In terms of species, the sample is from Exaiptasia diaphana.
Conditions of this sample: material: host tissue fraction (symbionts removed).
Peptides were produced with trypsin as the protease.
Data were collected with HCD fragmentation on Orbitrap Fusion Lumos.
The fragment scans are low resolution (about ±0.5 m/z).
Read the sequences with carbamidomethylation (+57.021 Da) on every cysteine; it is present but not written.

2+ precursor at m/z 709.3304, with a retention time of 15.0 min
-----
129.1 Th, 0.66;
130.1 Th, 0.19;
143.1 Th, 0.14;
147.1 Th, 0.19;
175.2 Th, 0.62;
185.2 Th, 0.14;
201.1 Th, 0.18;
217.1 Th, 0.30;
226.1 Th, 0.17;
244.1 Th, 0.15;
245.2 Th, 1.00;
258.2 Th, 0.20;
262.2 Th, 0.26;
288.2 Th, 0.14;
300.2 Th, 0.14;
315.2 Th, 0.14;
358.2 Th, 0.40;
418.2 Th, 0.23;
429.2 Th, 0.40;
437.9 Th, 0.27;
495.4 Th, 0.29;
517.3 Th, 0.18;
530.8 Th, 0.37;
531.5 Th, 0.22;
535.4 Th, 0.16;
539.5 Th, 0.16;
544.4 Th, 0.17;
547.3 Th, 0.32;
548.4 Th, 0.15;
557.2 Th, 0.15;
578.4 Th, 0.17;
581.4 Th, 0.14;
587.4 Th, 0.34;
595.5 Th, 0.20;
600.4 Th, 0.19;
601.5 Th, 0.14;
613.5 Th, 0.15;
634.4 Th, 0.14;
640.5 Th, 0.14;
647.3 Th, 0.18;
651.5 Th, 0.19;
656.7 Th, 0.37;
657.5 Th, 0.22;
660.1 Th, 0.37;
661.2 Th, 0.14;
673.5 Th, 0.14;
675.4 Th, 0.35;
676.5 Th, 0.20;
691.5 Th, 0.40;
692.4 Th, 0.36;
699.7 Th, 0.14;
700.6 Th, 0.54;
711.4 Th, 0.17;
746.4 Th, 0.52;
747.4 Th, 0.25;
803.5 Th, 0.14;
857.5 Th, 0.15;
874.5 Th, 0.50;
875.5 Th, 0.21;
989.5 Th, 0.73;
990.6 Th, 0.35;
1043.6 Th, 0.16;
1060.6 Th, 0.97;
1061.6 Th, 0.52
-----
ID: DEIADQAKENER - 99%
Modifications: none | Molecular formula: C56H92N18O25 | Calculated monoisotopic mass: 1416.6481 Da | Intensity explained: 54% | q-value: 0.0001 | Neutral mass: 1416.646 Da | Residues whose order the peaks leave open: D1-E2, N10-E11
Assignments:
y1	175.2
y3	418.2
y4	547.3
y5	675.4
y6	746.4
y7	874.5
y7 2+	437.9
y8	989.5
y8 2+	495.4
y9	1060.6
y9 2+	530.8
y10 2+	587.4
b2	245.2
b3	358.2
b4	429.2
b5	544.4
a2	217.1
precursor-H2O 2+	700.6
y4 isotope	548.4
y6 isotope	747.4
y7 isotope	875.5
y8 isotope	990.6
y9 isotope	1061.6